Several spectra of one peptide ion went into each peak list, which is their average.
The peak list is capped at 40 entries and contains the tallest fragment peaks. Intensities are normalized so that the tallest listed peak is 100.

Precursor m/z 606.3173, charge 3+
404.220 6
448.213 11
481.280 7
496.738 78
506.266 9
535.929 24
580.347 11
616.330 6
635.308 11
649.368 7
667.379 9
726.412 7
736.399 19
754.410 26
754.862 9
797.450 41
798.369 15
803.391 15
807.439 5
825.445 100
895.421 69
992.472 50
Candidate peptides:
- LRPGGVSSAPPYESMLR (0.99)
Modifications: none
Formula: C79H129N23O24S
Monoisotopic mass: 1815.9302 Da
Cleavages seen: 9 of 16
Fragment assignments: b(9)-H2O++ = 404.220, y(7)++ = 448.213, b(5) = 481.280, y(8)++ = 496.738, y(4) = 506.266, b(6) = 580.347, y(5) = 635.308, b(7)-H2O = 649.368, b(7) = 667.379, a(8) = 726.412, b(8)-H2O = 736.399, b(8) = 754.410, a(9) = 797.450, y(6) = 798.369, b(9)-H2O = 807.439, b(9) = 825.445, y(7) = 895.421, y(8) = 992.472

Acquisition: Biological source: Zea mays. The method of fragmentation was CID.